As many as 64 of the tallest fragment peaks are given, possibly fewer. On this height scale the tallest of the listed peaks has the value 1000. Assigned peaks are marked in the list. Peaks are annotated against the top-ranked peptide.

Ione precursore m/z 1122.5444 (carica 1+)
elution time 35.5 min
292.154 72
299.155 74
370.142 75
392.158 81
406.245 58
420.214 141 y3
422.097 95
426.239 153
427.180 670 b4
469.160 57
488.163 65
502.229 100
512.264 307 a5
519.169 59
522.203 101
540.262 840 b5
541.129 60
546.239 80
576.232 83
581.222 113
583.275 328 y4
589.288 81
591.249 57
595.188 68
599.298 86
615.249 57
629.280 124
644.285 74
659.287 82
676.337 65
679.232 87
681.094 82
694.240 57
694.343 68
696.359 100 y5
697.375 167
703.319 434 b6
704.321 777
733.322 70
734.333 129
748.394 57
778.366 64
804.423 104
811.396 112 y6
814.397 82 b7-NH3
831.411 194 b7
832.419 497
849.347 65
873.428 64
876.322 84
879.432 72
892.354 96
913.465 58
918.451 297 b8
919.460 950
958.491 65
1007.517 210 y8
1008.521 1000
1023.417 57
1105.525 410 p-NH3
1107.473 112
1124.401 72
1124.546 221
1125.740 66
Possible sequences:
- DPVDIYKSW, firm
Modified residues: none | Formula: C53H75N11O16 | Monoisotopic mass: 1121.5393 Da | Mass error: -2.0 ppm | Matched intensity: 37% | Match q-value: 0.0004 | Protein: Ras GTPase-activating-like protein IQGAP1 (IQGAP1, P46940) | Organism: Homo sapiens | Measured neutral mass: 1121.537 Da

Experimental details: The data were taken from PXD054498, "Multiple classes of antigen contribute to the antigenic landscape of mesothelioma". Sample from Homo sapiens. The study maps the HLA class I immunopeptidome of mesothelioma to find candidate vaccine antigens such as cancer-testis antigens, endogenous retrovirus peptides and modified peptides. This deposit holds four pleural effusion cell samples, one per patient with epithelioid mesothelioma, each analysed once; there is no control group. Sample details: material: pleural effusion cells; clinical group: epithelioid malignant pleural mesothelioma; extract: HLA class I peptides (W6/32 immunoprecipitation). Keep in mind that nobody digested this sample with a protease before measuring it. MS used: Bruker Daltonics timsTOF series.